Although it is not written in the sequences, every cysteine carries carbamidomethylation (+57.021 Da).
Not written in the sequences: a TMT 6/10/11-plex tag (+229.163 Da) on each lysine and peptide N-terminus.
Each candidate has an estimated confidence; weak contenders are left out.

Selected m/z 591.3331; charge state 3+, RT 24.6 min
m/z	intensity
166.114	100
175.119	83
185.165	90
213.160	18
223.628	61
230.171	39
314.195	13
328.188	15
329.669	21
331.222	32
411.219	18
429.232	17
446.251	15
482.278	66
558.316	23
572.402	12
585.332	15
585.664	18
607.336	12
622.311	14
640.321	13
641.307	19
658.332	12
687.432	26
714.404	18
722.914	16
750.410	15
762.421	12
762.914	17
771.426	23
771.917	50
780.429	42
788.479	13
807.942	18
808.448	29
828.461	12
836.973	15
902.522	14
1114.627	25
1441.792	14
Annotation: 175.119 (y1), 230.171 (whole tag), 331.222 (a1), 585.664 (p-NH3^3), 585.332 (p-H2O^3), 446.251 (b2), 607.336 (b8^2)
Assignment: ESLYLQLHGDLVR
Confidence: tentative
Other contenders: GAGSARGARGTAAAAAAR (doubtful)

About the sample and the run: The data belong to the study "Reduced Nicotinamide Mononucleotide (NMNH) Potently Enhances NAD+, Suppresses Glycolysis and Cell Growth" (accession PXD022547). Taxon: Homo sapiens. Experimental condition: material: cultured cells. Digested with trypsin. Setup: Orbitrap Fusion Lumos, HCD.